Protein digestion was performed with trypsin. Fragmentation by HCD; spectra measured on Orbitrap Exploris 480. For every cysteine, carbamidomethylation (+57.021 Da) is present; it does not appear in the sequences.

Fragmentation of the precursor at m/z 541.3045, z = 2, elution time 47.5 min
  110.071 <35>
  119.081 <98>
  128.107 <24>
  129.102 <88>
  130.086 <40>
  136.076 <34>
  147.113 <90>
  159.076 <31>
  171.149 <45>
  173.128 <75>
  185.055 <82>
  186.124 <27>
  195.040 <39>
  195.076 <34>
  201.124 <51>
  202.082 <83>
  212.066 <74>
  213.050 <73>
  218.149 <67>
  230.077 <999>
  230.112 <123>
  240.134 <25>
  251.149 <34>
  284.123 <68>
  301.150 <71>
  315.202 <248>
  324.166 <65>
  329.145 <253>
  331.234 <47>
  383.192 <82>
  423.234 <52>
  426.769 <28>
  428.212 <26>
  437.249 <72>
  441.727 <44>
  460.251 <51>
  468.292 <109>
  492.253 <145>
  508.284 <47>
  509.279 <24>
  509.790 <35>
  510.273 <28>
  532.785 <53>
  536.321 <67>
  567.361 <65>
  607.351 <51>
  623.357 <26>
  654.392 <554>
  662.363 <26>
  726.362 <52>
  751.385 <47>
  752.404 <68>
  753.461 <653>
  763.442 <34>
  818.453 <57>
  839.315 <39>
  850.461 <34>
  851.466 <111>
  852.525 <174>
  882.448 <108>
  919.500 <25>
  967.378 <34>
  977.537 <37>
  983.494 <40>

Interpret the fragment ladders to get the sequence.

For the precursor at m/z 541.3045 in charge state 2+, the neutral mass is 1080.594 Da.

Starting from water plus a proton (19.018), the y series reads from the C-terminus:
y1 147.113: +128.095 = K
y2 218.149: +71.036 = A
y3 331.234: +113.085 = L/I
y4 468.292: +137.058 = H
y5 567.361: +99.069 = V
y6 654.392: +87.031 = S
y7 753.461: +99.069 = V
y8 852.525: +99.064 = V
Mass difference, last y ion to MH+: 229.08 = a gap, perhaps D + N

With a proton (1.007) as the starting point, the b ladder from the N-terminus reads:
b2 230.077: +229.070 = a gap, perhaps D + N
b3 329.145: +99.068 = V
b4 428.212: +99.067 = V

Putting the steps together: [229.070 Da]VVSVHLAK. This is not a full sequence. I and L are not distinguished.

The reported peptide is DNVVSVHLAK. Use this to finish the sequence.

- DN: calculated 229.070, observed 229.070
Whole peptide: calculated 1080.593 Da, measured 1080.594.

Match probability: 0.99
Ions assigned: 230.077 [b2]; 753.461 [y7]; 654.392 [y6]; 329.145 [b3]; 852.525 [y8]; 468.292 [y4]; 147.113 [y1]; 129.102 [y1-H2O]; 202.082 [a2]; 212.066 [b2-H2O]; 213.050 [b2-NH3]; 437.249 [internal SVHL]; 301.150 [a3]; 218.149 [y2]; 324.166 [internal SVH]; 567.361 [y5]; 532.785 [precursor-NH3(2+)]; 423.234 [internal VSVH]; 201.124 [y2-NH3]; 331.234 [y3]; 130.086 [y1-NH3]; 110.071 [Imm-H]; 251.149 [internal HL]; 426.769 [y8(2+)]; 428.212 [b4]